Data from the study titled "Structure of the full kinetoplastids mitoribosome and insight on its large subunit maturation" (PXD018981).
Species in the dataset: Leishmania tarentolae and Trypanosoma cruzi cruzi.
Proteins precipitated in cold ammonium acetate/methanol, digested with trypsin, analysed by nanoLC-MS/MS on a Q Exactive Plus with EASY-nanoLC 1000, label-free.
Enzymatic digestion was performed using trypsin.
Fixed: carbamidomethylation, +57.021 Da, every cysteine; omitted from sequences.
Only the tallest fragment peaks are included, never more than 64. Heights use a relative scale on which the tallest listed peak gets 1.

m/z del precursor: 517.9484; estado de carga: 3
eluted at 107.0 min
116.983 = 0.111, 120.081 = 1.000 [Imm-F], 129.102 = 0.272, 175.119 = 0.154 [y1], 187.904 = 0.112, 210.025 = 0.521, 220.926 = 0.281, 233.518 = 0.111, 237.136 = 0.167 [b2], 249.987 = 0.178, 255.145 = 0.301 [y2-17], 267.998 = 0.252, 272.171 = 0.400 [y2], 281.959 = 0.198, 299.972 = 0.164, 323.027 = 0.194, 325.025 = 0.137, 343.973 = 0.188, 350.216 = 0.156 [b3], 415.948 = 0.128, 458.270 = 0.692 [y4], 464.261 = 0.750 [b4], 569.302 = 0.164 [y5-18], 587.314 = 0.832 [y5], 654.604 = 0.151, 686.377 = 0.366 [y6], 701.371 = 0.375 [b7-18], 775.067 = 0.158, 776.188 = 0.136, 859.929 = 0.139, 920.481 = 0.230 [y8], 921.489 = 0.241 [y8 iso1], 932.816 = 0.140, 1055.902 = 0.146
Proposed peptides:
1) VHLNPASFVESVPR | 99%
PTMs: none; Elemental formula: C70H110N20O20; Precursor mass error: +1.8 ppm; Explained intensity: 61%; Cleavages seen: 9 of 13; Precursor neutral mass: 1550.823 Da